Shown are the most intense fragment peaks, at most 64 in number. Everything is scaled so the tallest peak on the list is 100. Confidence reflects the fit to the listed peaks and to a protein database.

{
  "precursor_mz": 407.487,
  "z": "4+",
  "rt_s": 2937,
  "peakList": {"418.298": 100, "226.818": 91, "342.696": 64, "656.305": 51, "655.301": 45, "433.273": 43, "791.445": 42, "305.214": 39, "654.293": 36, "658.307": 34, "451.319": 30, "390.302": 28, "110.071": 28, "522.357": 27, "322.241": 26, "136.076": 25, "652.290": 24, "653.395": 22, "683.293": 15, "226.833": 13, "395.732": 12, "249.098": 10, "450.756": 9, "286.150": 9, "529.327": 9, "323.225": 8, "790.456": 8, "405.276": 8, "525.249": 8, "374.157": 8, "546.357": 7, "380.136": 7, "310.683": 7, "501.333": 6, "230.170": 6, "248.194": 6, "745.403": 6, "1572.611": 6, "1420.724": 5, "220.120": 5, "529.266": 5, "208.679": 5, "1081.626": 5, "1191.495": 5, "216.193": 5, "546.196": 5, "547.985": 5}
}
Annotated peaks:
451.319,y1 +K[+304.2071]
522.357,y2 +A
653.395,y3 +M
790.456,y4 +H
395.732,y4²⁺
433.273,b1 +[+304.2071]-Q
546.357,b2 +L
529.327,b2-NH3
405.276,a1
110.071,immonium H
136.076,immonium Y
305.214,whole tag
Ranking:
  [+304.2071]-QLYQHMAK[+304.2071]: 0.99
PTMs: a TMTpro tag on the N-terminus and a TMTpro tag on K8; Molecular formula: C61[13C]14H121N15[15N]4O18S; Calculated mass: 1625.9209 Da; Explained intensity: 27%; Bonds covered: 6 of 7; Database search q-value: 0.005

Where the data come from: The proteins were cleaved with trypsin. Data were collected on Orbitrap Fusion Lumos.